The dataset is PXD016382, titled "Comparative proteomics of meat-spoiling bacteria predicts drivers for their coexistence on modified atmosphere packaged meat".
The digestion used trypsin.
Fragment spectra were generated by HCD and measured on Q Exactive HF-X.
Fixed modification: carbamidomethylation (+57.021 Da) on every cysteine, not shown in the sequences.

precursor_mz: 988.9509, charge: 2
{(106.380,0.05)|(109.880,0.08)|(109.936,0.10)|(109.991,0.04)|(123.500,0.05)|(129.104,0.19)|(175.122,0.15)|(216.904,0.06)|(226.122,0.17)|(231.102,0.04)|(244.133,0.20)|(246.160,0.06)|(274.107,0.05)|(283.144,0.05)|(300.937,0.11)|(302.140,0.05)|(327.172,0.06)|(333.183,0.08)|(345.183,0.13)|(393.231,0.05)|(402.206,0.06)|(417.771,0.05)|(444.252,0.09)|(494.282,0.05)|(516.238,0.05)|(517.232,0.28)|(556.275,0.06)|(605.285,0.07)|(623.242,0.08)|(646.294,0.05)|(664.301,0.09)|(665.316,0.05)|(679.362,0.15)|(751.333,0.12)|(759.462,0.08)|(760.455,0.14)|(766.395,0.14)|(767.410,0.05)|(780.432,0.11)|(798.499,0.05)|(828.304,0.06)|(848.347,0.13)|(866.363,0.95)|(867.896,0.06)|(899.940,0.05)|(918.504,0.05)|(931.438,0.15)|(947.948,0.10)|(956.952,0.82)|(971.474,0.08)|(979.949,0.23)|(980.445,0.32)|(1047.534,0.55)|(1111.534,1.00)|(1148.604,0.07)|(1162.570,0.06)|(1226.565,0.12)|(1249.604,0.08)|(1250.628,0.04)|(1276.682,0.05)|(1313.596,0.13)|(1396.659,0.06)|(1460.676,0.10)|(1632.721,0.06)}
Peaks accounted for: 175.122 y1, 226.122 b2-H2O, 244.133 b2, 246.160 y2, 274.107 int(TGD), 327.172 b3-H2O, 345.183 b3, 393.231 y3, 402.206 b4, 494.282 y4, 517.232 b5, 556.275 y11 2+, 646.294 b6-H2O, 664.301 b6, 679.362 y7, 751.333 b7, 766.395 y8, 848.347 b8-H2O, 866.363 b8, 931.438 y18 2+, 956.952 parent-CH4SO 2+, 979.949 parent-H2O 2+, 980.445 parent-NH3 2+, 1047.534 y11-CH4SO, 1111.534 y11, 1162.570 y12-CH4SO, 1226.565 y12, 1249.604 y13-CH4SO, 1313.596 y13, 1460.676 y14, 1632.721 y16
Proposed peptide: DKTGDFSDPM[Oxidation]TSGGATFAR, 0.99
Elemental formula: C82H125N23O32S
Monoisotopic mass: 1975.8582 Da
Error: +14.7 ppm
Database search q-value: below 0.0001
Source protein: Dipeptidase (CKN69_10985, A0A7Z8G4U7)
Organism: Carnobacterium divergens
Stretches of unproven order: P9-T11, G13-A15